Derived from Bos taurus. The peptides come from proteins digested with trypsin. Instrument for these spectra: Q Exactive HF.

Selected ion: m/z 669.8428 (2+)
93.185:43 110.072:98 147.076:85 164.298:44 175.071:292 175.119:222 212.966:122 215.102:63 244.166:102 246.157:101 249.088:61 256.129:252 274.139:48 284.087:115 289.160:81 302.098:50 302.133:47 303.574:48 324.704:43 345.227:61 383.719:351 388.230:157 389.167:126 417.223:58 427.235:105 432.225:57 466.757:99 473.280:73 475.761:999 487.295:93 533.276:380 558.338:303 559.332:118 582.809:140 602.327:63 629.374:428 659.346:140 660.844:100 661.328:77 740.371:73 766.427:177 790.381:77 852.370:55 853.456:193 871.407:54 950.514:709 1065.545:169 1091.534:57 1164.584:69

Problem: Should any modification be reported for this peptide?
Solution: Modifications to report: none.

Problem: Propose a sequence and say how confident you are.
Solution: SSVDPSHAAVVNR
Est. probability: 99%

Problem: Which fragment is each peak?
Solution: {"110.07": "immonium H", "147.08": "a2", "175.07": "b2", "175.12": "y1", "215.10": "internal VD", "256.13": "b3-H2O", "274.14": "b3", "289.16": "y2", "302.13": "internal SVD", "383.72": "y7++", "388.23": "y3", "389.17": "b4", "427.24": "y8++", "466.76": "y9-H2O++", "475.76": "y9++", "487.30": "y4", "533.28": "y10++", "558.34": "y5", "582.81": "y11++", "629.37": "y6", "660.84": "precursor-H2O++", "661.33": "precursor-NH3++", "766.43": "y7", "853.46": "y8", "950.51": "y9", "1065.55": "y10"}

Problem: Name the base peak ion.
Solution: m/z 475.761 represents y9++, namely the last 9 residues (PSHAAVVNR), charge 2+.

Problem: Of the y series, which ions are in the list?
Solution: y1, y2, y3, y4, y5, y6, y7, y8, y9, y10 and y11.

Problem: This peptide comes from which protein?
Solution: Glycine N-acyltransferase (GLYAT, Q2KIR7), residues 170 to 182.